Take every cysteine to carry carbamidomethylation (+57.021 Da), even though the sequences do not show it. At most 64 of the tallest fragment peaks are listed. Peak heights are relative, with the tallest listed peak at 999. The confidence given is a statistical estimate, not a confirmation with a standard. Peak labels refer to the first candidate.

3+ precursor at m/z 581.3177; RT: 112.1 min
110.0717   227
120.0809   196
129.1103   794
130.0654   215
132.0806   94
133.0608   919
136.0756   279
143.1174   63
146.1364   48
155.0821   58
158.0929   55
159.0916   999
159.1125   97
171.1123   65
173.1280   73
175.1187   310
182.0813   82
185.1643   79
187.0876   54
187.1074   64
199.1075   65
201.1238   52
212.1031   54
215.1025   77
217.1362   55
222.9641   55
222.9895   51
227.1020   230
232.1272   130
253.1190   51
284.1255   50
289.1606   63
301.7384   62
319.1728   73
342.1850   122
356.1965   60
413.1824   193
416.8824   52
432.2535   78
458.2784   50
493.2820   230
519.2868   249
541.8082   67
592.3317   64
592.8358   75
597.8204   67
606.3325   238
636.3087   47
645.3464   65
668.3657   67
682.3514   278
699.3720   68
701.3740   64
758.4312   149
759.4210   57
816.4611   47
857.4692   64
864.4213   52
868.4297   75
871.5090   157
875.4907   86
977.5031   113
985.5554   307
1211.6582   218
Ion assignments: 159.0916 imm(W); 133.0608 y(1); 985.5554 b(9); 606.3325 b(11)(2+); 493.2820 b(9)(2+); 227.1020 internal PE; 110.0717 imm(H); 1211.6582 b(11); 413.1824 internal PEW; 871.5090 b(8); 758.4312 b(7); 232.1272 y(2); 215.1025 y(2)-NH3; 699.3720 b(12)(2+); 541.8082 b(10)(2+); 597.8204 b(11)-NH3(2+); 668.3657 y(11)(2+); 171.1123 b(2); 199.1075 internal PE-CO; 645.3464 b(6); 143.1174 a(2); 212.1031 internal NP
ID: AVVHTHLLNPEWLVN
Conf.: almost certain, 99%
Other possibilities: none
Mods: none
Mass error: +0.1 ppm
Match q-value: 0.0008
Neutral mass: 1740.931 Da

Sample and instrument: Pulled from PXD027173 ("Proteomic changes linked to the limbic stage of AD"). organism=Homo sapiens. Recorded for this sample: material: brain tissue, entorhinal cortex; clinical group: Alzheimer's disease (Braak stage III-IV); extract: NAS-d3 chemical acetylation, unenriched peptides (global proteome and acetylome). Protease: trypsin. Note that the data were acquired on Q Exactive HF with HCD fragmentation.